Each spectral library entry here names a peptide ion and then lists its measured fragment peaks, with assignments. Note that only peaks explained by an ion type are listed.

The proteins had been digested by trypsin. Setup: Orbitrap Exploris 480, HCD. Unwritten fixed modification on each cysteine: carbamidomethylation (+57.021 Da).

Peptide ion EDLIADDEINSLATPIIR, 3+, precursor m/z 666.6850
175.1174 54 y1
227.0636 16 b2-H2O
245.0743 66 b2
249.6714 13 y4++
340.1429 11 b3-H2O
358.1576 41 b3
360.0996 13 internal DDE
431.1381 14 internal ADDE
471.2386 11 b4
481.3069 11 y4-NH3
498.3338 47 y4
599.3820 39 y5
652.4071 13 y6-H2O
670.4167 100 y6
783.5040 27 y7
870.5393 30 y8
901.3780 14 b8
966.5606 13 y9-H2O
967.5552 16 y9-NH3
984.5755 39 y9
ID confidence: very high

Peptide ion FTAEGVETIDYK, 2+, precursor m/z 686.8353
120.0800 100 imm(F)
129.1014 61 y1-H2O
130.0855 20 y1-NH3
136.0746 31 imm(Y)
147.1119 32 y1
221.1267 55 a2
231.1119 53 b2-H2O
249.1218 27 b2
258.1073 10 internal AEG
302.1479 21 b3-H2O
310.1740 27 y2
425.1989 17 y3
639.3309 18 y5
768.3758 20 y6
867.4465 10 y7
924.4604 34 y8
1053.5020 20 y9
1124.5403 32 y10
ID confidence: very high

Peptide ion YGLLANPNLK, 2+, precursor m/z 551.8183
129.1014 39 y1-H2O
130.0856 12 y1-NH3
136.0748 100 imm(Y)
147.1117 21 y1
193.0957 10 a2
221.0907 37 b2
260.1960 7 y2
325.1851 11 internal PNL
334.1742 19 b3
454.2669 8 y4-NH3
471.2896 46 y4
568.3048 5 y5-NH3
585.3306 13 y5
656.3691 37 y6
769.4536 29 y7
882.5264 6 y8
939.5583 16 y9
ID confidence: very high